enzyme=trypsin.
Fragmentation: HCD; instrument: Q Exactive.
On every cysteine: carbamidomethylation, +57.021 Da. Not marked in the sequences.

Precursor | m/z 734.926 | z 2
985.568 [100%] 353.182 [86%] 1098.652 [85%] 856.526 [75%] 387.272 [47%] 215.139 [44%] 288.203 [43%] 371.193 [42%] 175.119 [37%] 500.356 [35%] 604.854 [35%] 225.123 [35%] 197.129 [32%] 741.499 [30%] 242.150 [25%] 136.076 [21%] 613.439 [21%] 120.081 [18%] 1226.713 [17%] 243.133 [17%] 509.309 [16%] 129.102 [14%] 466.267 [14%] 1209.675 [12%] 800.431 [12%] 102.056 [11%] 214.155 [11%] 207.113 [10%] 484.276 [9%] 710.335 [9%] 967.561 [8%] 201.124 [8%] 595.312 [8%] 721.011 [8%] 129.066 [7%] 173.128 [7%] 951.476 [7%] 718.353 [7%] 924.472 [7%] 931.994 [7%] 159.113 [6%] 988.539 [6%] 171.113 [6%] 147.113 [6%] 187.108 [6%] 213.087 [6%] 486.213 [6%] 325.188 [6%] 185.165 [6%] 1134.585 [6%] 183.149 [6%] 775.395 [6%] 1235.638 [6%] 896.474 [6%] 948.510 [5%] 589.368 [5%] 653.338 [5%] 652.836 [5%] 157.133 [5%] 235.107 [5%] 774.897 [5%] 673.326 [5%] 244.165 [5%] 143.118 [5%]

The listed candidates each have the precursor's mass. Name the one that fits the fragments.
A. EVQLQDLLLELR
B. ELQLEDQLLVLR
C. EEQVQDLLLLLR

Option: B; peptide: ELQLEDQLLVLR. A count of matched b and y ions gives 2 for A, 13 for B and 3 for C.

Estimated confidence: 0.99
Matched peaks: a1 at 102.06 | y1 at 175.12 | internal LQ-CO at 214.16 | a2 at 215.14 | b2-H2O at 225.12 | internal LQ at 242.15 | b2 at 243.13 | y2 at 288.20 | b3-H2O at 353.18 | b3 at 371.19 | y3 at 387.27 | b4-H2O at 466.27 | b4 at 484.28 | y4 at 500.36 | b5-H2O at 595.31 | y10-H2O++ at 604.85 | y5 at 613.44 | b6-H2O at 710.34 | y6 at 741.50 | y7 at 856.53 | b8-H2O at 951.48 | y8-H2O at 967.56 | y8 at 985.57 | y9 at 1098.65 | y10-NH3 at 1209.68 | y10 at 1226.71